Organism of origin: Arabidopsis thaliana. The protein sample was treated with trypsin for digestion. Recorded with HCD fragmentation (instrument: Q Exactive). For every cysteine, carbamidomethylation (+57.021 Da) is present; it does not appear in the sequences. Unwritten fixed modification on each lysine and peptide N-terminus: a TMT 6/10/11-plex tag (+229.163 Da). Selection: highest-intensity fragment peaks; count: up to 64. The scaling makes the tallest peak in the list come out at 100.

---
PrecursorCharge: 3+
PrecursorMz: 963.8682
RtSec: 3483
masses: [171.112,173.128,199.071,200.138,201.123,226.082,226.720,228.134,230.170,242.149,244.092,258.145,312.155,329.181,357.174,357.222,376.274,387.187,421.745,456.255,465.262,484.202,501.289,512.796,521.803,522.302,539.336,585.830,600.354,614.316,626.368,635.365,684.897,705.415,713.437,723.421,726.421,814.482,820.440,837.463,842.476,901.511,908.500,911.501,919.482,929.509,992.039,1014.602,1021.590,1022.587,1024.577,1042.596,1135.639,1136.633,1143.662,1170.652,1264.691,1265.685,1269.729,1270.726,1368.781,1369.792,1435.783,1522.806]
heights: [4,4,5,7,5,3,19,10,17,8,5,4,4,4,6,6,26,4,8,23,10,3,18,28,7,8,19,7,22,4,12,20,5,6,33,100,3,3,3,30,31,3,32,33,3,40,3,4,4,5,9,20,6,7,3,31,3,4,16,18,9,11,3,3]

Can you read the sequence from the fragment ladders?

A precursor at m/z 963.8682 with charge 3+ means a neutral mass of 2888.583 Da.

y series (read from the C-terminus; start 19.018, water plus a proton):
y1 376.274: +357.256 = K(+229.16)
y2 539.336: +163.062 = Y
y3 626.368: +87.032 = S
y4 723.421: +97.053 = P
y5 837.463: +114.042 = N
y6 908.500: +71.037 = A
y7 1021.590: +113.090 = L/I
Step from the final y ion to the whole peptide (MH+): 1868.00 = unidentified residues

b-ion ladder, read starting at the N-terminus, from a single proton (1.007):
b? 501.289: +500.282 = tentatively D + R, after taking off the terminal +229.16, order unknown
b? 600.354: +99.065 = V
b? 713.437: +113.083 = L/I
b? 842.476: +129.039 = E
b? 929.509: +87.033 = S
b? 1042.596: +113.087 = L/I
b? 1170.652: +128.056 = Q
b? 1269.729: +99.077 = V
b? 1368.781: +99.052 = V

Across the two ladders, b 1368.781 to the complement of y 1021.590: 500.23 = unidentified residues

Sequence with mass gaps: {500.282}VLESLQVV{500.23}LANPSYK. L is written for L/I.

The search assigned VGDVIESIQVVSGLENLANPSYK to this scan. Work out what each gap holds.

500.282 Da is [TMT6plex]-VGD, whose residues add up to 500.280.
500.23 Da is SGLEN, whose residues add up to 500.223.
The peptide's calculated mass is 2888.590 Da.

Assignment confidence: 99%
Assigned peaks:
y(1) 376.274
y(2) 539.336
y(3) 626.368
y(4) 723.421
y(5) 837.463
y(6) 908.500
y(7) 1021.590
b(3) 501.289
b(4) 600.354
b(5) 713.437
b(6) 842.476
b(7) 929.509
b(8) 1042.596
b(9) 1170.652
b(10) 1269.729
b(11) 1368.781
y(4)-H2O 705.415
y(5)-NH3 820.440
b(7)-H2O 911.501
a(6) 814.482
a(7) 901.511
a(8) 1014.602
internal GL 171.112
internal SI-CO 173.128
internal QV-CO 200.138
internal SI 201.123
internal EN-H2O 226.082
internal QV 228.134
internal IQ 242.149
internal EN 244.092
internal SGL 258.145
internal SIQ 329.181
internal LEN 357.174
internal SGLE 387.187
cleaved tag 230.170
y(7)+i 1022.587
b(10)+i 1270.726
b(11)+i 1369.792